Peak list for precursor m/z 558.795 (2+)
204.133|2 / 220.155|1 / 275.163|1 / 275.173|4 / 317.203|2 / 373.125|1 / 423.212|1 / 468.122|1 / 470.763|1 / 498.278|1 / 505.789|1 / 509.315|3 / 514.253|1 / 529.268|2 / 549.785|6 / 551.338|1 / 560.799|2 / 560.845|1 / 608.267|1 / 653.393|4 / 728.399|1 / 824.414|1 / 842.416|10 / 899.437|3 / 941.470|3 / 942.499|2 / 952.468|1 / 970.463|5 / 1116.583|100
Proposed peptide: RPLAAMSDGAK (probable)
Mods: none
Chemical formula: C46H81N15O15S
Calculated monoisotopic mass: 1115.5757 Da
Intensity explained: 82%
Backbone bonds with an ion: 4 of 10
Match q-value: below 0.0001
Protein: histidine kinase (CCNA_01352, A0A0H3C728)
Taxon: Caulobacter vibrioides
Assignments:
y(3): 275.173
y(9)-H2O++: 423.212
b(5): 509.315
p-H2O++: 549.785
y(6): 608.267
b(8)-H2O: 824.414
b(8): 842.416
b(9): 899.437
b(10)-H2O: 952.468
b(10): 970.463
p: 1116.583

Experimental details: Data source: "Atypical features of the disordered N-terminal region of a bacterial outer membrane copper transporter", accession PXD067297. Sample origin: Caulobacter vibrioides NA1000. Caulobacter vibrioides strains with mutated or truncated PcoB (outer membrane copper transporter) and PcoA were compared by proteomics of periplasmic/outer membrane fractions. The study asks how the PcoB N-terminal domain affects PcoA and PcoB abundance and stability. The sample: strain: NA1000; medium: PYE. enzyme=trypsin. MS instrument: timsTOF Pro.